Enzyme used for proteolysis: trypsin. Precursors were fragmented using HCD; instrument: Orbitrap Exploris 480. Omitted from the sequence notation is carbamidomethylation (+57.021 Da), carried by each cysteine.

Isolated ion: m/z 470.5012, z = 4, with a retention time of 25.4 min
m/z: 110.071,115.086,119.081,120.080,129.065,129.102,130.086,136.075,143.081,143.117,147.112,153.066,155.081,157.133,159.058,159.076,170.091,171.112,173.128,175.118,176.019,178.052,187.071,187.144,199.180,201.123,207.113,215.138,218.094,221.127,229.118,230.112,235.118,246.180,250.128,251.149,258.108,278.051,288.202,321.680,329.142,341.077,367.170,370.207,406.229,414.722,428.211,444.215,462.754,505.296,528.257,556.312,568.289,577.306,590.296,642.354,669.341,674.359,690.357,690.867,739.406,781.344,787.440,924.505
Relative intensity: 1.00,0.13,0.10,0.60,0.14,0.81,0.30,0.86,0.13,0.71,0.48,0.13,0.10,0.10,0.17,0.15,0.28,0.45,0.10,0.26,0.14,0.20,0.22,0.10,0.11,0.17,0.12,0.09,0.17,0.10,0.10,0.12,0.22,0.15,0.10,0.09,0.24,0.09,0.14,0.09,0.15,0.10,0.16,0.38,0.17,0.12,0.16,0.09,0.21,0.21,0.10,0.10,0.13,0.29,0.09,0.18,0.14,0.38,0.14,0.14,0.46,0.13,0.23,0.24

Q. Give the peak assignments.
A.
y1	147.112
y2	246.180
y6	674.359
y7	787.440
y8	924.505
y8^2	462.754
y10^2	577.306
y13^2	690.867
b2	171.112
b5	428.211
y1-18	129.102
y1-17	130.086
a2	143.117
internal-AGE	258.108
internal-AAGE	329.142
internal-TQH	367.170
immonium H	110.071
immonium Y	136.075

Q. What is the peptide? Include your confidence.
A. VAAGEAGGITQHIGAYHVK, near certain, 99%